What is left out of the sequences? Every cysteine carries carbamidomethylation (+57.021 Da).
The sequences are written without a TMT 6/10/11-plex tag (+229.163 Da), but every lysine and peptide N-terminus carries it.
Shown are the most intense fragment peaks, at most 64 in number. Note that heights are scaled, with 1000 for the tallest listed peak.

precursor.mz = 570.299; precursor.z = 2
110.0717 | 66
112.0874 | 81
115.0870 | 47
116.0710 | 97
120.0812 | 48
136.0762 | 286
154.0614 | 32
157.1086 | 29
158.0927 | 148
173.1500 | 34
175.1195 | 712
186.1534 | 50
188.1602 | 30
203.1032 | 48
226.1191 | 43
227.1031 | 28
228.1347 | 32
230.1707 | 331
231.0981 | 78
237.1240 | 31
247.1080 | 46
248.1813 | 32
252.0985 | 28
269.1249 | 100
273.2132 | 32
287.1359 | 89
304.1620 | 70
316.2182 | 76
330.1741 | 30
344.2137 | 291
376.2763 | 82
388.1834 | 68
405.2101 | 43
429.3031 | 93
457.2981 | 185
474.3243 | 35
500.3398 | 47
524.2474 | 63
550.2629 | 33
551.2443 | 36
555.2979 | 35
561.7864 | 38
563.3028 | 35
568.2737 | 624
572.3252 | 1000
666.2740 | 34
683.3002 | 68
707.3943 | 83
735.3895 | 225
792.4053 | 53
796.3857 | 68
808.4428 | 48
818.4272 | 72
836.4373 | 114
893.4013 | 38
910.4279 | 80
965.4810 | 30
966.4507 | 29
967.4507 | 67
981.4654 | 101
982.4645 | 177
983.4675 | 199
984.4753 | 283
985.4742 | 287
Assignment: NLN(deam)YTER
Confidence: 0.99
Elemental formula: C46[13C]4H79N12[15N]O17 | Backbone bonds with an ion: 6 of 6 | Protein match: Phosphatidylinositol-glycan-specific phospholipase D (Gpld1, O70362) | Residues: 315-321 | Taxon: Mus musculus | Observed mass: 1138.583 Da
Identified fragments: y1 175.1195 | y2 304.1620 | y3 405.2101 | y4 568.2737 | y5 683.3002 | y6 796.3857 | b1 344.2137 | b2 457.2981 | b3 572.3252 | b4 735.3895 | b5 836.4373 | b6 965.4810 | y1-H2O 157.1086 | y1-NH3 158.0927 | y2-NH3 287.1359 | y3-NH3 388.1834 | y4-H2O 550.2629 | y4-NH3 551.2443 | y5-NH3 666.2740 | b3-NH3 555.2979 | b5-H2O 818.4272 | a1 316.2182 | a2 429.3031 | a4 707.3943 | a5 808.4428 | precursor-NH3++ 561.7864 | TE-CO internal 203.1032 | TE internal 231.0981 | imm(R-NH3) 112.0874 | imm(Y) 136.0762 | cleaved tag 230.1707

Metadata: The sample analysed here came from Mus musculus. Experimental condition: strain: C57BL/6J; material: pancreatic islets.